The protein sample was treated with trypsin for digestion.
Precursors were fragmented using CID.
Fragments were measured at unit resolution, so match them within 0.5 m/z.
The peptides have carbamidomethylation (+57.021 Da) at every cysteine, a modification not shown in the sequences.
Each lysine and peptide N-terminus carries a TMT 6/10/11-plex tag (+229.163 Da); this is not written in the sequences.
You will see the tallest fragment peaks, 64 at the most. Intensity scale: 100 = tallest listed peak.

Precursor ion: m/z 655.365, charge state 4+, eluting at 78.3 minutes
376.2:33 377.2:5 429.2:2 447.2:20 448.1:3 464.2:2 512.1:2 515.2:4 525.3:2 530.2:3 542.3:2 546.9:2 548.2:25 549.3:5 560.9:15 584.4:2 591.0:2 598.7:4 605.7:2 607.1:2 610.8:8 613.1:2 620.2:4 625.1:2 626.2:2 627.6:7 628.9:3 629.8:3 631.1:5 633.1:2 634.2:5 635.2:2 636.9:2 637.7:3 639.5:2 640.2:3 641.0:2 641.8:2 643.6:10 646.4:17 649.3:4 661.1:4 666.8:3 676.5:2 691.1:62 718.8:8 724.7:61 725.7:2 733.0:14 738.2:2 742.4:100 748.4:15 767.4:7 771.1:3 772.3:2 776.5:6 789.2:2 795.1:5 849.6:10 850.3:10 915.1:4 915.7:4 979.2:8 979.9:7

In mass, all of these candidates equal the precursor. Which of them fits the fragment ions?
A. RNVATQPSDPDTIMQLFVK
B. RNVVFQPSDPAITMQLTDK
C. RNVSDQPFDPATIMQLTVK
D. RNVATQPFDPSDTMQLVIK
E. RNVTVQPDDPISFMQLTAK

Option E.

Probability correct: 0.99
Peaks accounted for: 376.2 (y1); 548.2 (y3); 447.2 (y2); 733.0 (b11²⁺); 849.6 (b13²⁺); 979.2 (b15²⁺); 776.5 (b12²⁺); 377.2 (y1+i); 549.3 (y3+i); 530.2 (y3-H2O); 448.1 (y2+i); 429.2 (y2-H2O)